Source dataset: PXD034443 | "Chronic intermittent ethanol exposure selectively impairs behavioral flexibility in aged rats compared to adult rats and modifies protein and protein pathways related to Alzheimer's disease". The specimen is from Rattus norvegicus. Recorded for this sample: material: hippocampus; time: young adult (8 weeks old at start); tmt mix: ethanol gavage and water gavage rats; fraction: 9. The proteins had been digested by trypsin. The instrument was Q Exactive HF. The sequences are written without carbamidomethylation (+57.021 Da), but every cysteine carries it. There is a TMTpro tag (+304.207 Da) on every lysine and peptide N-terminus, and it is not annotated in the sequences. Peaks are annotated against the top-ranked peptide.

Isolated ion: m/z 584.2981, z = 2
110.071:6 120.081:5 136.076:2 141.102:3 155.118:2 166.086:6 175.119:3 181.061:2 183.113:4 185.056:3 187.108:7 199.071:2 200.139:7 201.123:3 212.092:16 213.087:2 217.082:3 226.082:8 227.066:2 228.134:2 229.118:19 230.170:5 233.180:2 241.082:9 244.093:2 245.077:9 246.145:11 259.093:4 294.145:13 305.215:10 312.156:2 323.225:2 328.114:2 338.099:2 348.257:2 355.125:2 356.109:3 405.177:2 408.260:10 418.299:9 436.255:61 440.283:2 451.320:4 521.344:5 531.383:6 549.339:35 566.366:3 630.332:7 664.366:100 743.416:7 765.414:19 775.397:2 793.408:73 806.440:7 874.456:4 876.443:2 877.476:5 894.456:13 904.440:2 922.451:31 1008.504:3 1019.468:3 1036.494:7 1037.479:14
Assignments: 217.08: internal DE-CO, 226.08: internal EN-H2O, 227.07: internal DE-H2O, 228.13: y2-H2O, 229.12: y2-NH3, 241.08: internal EE-H2O, 244.09: internal EN, 245.08: internal DE, 246.15: y2, 259.09: internal EE, 305.22: cleaved tag, 408.26: a1, 436.26: b1, 521.34: a2, 549.34: b2, 664.37: b3, 765.41: a4, 775.40: b4-H2O, 793.41: b4, 894.46: a5, 904.44: b5-H2O, 922.45: b5, 1008.50: a6, 1019.47: b6-NH3, 1036.49: b6
Suggested sequence: MLDEENI
Confidence: confident
Chemical formula: C43[13C]7H83N9[15N]2O18S; Calculated mass: 1166.5814 Da; Mass error: +0.2 ppm; Intensity explained: 71%; Organism: Rattus norvegicus